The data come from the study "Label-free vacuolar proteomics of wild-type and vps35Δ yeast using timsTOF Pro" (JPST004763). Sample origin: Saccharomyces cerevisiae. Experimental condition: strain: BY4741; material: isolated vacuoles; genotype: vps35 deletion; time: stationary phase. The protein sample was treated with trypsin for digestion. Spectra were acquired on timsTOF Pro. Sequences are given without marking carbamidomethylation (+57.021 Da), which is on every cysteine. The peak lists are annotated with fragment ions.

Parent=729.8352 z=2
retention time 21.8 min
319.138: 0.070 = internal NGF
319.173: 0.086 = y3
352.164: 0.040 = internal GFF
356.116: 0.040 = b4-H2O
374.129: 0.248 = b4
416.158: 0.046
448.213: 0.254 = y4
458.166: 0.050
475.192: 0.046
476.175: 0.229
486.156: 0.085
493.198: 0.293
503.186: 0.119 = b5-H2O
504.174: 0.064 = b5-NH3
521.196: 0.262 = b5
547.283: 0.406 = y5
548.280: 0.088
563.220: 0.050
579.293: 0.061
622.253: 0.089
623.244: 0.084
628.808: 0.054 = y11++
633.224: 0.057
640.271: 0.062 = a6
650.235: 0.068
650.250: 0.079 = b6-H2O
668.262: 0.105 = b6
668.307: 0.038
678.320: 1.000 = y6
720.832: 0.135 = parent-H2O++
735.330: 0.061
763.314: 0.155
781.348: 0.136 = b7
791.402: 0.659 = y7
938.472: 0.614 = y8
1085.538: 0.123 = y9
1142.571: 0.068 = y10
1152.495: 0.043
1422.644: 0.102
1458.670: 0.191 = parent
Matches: {"DSNGFFLMVEGSR": "99%"}
Monoisotopic mass: 1457.6609 Da
Backbone bonds with an ion: 9 of 12
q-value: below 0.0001
Source protein: Repressible alkaline phosphatase (PHO8, P11491)
Observed mass: 1457.656 Da